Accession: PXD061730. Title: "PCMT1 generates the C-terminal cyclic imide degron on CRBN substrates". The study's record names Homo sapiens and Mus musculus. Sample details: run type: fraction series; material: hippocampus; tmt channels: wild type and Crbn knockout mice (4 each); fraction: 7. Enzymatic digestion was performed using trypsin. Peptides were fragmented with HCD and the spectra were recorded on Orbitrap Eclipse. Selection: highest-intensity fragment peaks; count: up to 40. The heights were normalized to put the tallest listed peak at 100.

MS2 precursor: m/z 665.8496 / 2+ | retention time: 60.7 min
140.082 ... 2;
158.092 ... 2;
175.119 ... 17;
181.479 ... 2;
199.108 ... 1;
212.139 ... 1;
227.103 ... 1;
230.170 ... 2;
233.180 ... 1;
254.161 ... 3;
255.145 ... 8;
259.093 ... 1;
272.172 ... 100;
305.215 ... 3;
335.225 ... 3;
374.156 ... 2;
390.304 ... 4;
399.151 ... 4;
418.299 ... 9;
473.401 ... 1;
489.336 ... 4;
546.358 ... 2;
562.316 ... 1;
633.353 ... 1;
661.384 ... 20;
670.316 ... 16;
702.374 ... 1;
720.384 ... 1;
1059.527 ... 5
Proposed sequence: [TMTpro]-LAGDPGEDPR (confidence 0.99)
PTMs: a TMTpro tag on the N-terminus
Chemical formula: C50[13C]7H92N14[15N]2O20
Bond coverage: 6 of 9
Observed mass: 1329.685 Da
What each peak is:
  175.12 y1 +R
  272.17 y2 +P
  670.32 y6
  418.30 b1 +[TMTpro]-L
  489.34 b2 +A
  546.36 b3 +G
  661.38 b4 +D
  1059.53 b8
  158.09 y1-NH3
  254.16 y2-H2O
  255.15 y2-NH3
  390.30 a1
  399.15 internal DPGE
  305.22 cleaved tag